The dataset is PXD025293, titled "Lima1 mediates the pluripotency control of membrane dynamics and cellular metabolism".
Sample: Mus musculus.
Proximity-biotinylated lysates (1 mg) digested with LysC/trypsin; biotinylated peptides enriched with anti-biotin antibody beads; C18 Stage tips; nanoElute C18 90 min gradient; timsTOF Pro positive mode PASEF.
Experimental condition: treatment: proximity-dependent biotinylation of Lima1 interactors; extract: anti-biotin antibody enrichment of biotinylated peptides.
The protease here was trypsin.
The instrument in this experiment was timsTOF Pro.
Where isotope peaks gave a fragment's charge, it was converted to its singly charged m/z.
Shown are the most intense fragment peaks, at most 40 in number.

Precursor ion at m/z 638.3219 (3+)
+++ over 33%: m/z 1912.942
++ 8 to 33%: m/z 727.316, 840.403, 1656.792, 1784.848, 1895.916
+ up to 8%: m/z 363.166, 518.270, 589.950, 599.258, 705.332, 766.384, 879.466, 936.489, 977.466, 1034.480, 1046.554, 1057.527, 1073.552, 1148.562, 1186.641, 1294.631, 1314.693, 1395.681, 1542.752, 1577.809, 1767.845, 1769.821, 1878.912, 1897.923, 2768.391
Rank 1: KQNFTFLGHIQTC(cam)YR - 99%
Modified residues: carbamidomethylation on C13 | Formula: C86H129N25O23S | Monoisotopic mass: 1911.9414 Da | Precursor mass error: +1.3 ppm | Intensity explained: 84% | Cleavages seen: 11 of 14 | From protein: Midasin (Mdn1, A2ANY6) | Location: 740-754 | Taxon: Mus musculus | Measured neutral mass: 1911.944 Da | Order not shown by the fragments: T12-R15
Peak assignments:
precursor: 1912.942
y5: 727.316
y13: 1656.792
y6: 840.403
y14: 1784.848
y8: 1034.480
b9: 1073.552
y11: 1395.681
y10: 1294.631
y4: 599.258
b8: 936.489
y7: 977.466
b6: 766.384
b11: 1314.693
y12: 1542.752
internal NFT: 363.166
b10: 1186.641
b4: 518.270
b7: 879.466